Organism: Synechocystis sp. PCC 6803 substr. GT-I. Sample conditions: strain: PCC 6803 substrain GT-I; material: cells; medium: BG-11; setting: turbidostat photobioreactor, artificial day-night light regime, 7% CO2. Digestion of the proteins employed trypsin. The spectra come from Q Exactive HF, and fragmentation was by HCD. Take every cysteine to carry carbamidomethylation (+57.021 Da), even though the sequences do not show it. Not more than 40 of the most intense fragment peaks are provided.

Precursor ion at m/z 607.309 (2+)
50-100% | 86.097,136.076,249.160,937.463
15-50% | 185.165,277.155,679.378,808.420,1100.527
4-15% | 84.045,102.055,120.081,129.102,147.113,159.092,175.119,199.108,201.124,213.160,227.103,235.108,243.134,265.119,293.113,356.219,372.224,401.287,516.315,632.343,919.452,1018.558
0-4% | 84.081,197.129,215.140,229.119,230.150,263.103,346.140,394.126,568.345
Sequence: IYEEYDLLR
Certainty: very high
Not ruled out: none found
Formula: C56H84N12O18 | Source protein: Sll0023 protein (sll0023, Q55658) | Taxon: Synechocystis sp. | Observed mass: 1212.603 Da | Order not fixed by the main ion series: none
Fragment matches: 84.045 immonium E-H2O, 86.097 immonium L/I, 102.055 immonium E, 136.076 immonium Y, 175.119 y1+, 201.124 DL-CO internal, 229.119 DL internal, 249.160 a2+, 265.119 YE-CO internal, 277.155 b2+, 293.113 YE internal, 401.287 y3+, 516.315 y4+, 679.378 y5+, 808.420 y6+, 919.452 y7-H2O+, 937.463 y7+, 1100.527 y8+